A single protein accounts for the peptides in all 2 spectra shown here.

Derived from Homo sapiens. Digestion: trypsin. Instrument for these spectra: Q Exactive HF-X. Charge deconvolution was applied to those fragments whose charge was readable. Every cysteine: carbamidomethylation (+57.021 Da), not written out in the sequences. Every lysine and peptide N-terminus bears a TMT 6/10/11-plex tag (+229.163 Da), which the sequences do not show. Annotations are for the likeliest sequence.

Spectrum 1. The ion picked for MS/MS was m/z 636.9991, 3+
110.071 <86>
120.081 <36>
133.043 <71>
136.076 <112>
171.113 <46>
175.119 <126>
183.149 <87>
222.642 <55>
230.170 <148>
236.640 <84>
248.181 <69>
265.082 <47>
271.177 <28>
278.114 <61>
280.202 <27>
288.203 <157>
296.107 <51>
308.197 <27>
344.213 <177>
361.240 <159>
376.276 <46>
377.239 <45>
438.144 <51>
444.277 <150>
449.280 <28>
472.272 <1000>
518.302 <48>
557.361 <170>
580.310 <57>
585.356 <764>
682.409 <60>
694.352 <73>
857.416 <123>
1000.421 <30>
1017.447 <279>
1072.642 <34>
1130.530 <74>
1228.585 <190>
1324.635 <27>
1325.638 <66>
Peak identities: y1 at 175.119, y2 at 288.203, y4 at 580.310, y5 at 694.352, y6 at 857.416, y7 at 1017.447, y8 at 1130.530, y10 at 1324.635, b1 at 344.213, b2 at 472.272, b3 at 585.356, b4 at 682.409, y2-17 at 271.177, y7-17 at 1000.421, a2 at 444.277, a3 at 557.361, YN internal at 278.114, LPP internal at 308.197, CYN internal at 438.144, imm. C(cam) at 133.043, imm. Y at 136.076, whole tag at 230.170
Suggested sequence: NQLPPICYNYEIR, firm, 99%

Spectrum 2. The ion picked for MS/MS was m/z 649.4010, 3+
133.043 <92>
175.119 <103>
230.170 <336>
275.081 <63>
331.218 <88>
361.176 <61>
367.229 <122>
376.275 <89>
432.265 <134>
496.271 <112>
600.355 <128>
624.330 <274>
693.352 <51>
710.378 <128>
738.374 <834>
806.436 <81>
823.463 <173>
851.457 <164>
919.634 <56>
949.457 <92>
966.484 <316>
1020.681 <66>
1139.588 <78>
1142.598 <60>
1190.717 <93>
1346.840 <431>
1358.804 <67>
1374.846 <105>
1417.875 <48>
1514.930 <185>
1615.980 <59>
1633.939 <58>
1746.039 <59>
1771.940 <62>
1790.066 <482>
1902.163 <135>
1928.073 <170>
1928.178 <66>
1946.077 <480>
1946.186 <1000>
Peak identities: y1 at 376.275, y4 at 919.634, y5 at 1020.681, y9 at 1346.840, y10 at 1417.875, y11 at 1514.930, y12 at 1615.980, b1 at 331.218, b2 at 432.265, b4 at 600.355, parent at 1946.186, whole tag at 230.170
Suggested sequence: TTPAPGTATSVKK, firm, 99%

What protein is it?
Mucin-5AC (MUC5AC, P98088).